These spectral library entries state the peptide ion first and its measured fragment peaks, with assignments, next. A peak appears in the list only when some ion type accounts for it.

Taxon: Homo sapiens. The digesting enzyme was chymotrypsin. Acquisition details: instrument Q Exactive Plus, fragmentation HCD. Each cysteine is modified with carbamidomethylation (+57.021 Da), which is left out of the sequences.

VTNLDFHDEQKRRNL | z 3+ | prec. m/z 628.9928
110.072	12	imm(H)
120.081	7	imm(F)
173.128	41	a2
183.112	10	b2-H2O
201.123	25	b2
216.098	12	int. TN
297.154	13	b3-H2O
315.166	8	b3
472.275	15	y7²⁺
524.273	7	y12³⁺
529.786	8	y8²⁺
562.285	8	y13³⁺
562.618	10	y13³⁺ M+1
595.971	12	y14³⁺
596.305	15	y14³⁺ M+1
598.317	23	y9²⁺
623.318	6	parent-NH3³⁺
663.338	8	y10-NH3²⁺
671.852	69	y10²⁺
673.321	7	b6-NH3
720.357	6	y11-H2O²⁺
720.853	10	y11-NH3²⁺
729.365	85	y11²⁺
777.392	7	y12-NH3²⁺
785.907	50	y12²⁺
833.918	6	y13-H2O²⁺
834.416	20	y13-NH3²⁺
842.927	100	y13²⁺
884.443	6	y14-H2O²⁺
884.943	12	y14-NH3²⁺
893.452	59	y14²⁺
943.538	6	y7
Probability correct: 99%

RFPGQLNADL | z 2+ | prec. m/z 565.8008
101.071	9	imm(Q)
120.081	39	imm(F)
132.102	57	y1
158.092	8	int. GQ-CO
159.076	8	int. AD-CO
186.087	27	int. GQ
187.072	16	int. AD
228.134	19	int. LN
229.118	12	y2-H2O
247.129	45	y2
276.182	23	a2
283.141	13	int. PGQ
293.658	12	b5²⁺
301.113	10	int. NAD
304.177	54	b2
350.201	12	b6²⁺
407.222	7	b7²⁺
414.197	8	y4-H2O
434.229	7	b8-NH3²⁺
442.740	29	b8²⁺
458.250	17	b4
558.316	14	a5
586.310	100	b5
671.400	35	a6
699.394	51	b6
813.437	46	b7
827.429	10	y8
856.479	39	a8
884.474	31	b8
982.474	15	b9-NH3
999.500	56	b9
Probability correct: 99%

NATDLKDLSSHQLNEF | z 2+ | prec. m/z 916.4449
101.071	23	imm(Q)
102.055	25	imm(E)
110.072	46	imm(H)
120.081	44	imm(F)
158.092	45	a2
186.087	68	b2
402.162	53	b4
591.789	23	b11²⁺
647.307	34	b12-NH3²⁺
655.819	98	b12²⁺
712.356	49	b13²⁺
758.359	28	b7
769.369	70	b14²⁺
787.370	43	y6
815.389	25	y14-NH3²⁺
824.886	22	b15-H2O²⁺
833.901	74	b15²⁺
907.435	25	parent-H2O²⁺
907.938	100	parent-NH3²⁺
961.450	22	y8
1074.509	23	y9
1182.566	30	b11
1317.628	31	y11
Probability correct: 99%

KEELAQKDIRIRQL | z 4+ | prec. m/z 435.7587
101.071	17	imm(Q)
102.055	4	imm(E)
240.135	4	b2-H2O
241.118	4	b2-NH3
343.226	30	y5²⁺
370.160	6	b3-NH3
387.188	4	b3
399.769	100	y6²⁺
431.502	14	parent-NH3⁴⁺
431.752	10	parent-NH3⁴⁺ M+1
457.281	10	y7²⁺
463.234	13	b8-NH3²⁺
471.747	8	b8²⁺
500.270	4	b4
521.330	16	y8²⁺
553.300	7	b5-H2O
554.281	5	b5-NH3
571.308	3	b5
576.845	8	y9-NH3²⁺
585.359	17	y9²⁺
620.877	14	y10²⁺
677.418	7	y11²⁺
Probability correct: 99%